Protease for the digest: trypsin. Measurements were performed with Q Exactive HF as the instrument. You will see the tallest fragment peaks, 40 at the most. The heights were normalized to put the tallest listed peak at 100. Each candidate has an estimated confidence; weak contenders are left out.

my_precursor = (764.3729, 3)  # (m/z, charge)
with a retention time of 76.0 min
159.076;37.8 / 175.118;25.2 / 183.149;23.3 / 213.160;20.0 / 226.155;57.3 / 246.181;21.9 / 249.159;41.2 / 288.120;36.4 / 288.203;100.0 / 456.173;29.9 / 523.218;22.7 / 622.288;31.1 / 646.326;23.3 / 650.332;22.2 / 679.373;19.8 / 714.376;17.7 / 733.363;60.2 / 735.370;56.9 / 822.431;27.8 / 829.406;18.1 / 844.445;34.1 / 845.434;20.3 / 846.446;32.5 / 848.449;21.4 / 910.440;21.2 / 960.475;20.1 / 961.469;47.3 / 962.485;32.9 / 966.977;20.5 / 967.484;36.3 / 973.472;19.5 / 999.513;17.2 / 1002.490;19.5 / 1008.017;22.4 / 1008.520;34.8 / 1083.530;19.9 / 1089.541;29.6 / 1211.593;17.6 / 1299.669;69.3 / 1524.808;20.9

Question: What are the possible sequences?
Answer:
#1 TGEANMYPKPIQDLSGWDIR - 99%

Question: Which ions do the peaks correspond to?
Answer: 159.08 = b_2, 175.12 = y_1, 226.16 = PK internal, 288.12 = b_3, 288.20 = y_2, 456.17 = b_5-NH3, 646.33 = y_5, 650.33 = y_11++, 679.37 = PKPIQD internal, 714.38 = y_12++, 733.36 = y_6, 829.41 = y_7-NH3, 844.45 = y_14++, 846.45 = y_7, 961.47 = y_8, 966.98 = y_16++, 967.48 = y_16++ M+1, 1002.49 = y_17++, 1089.54 = y_9, 1299.67 = y_11, 1524.81 = y_13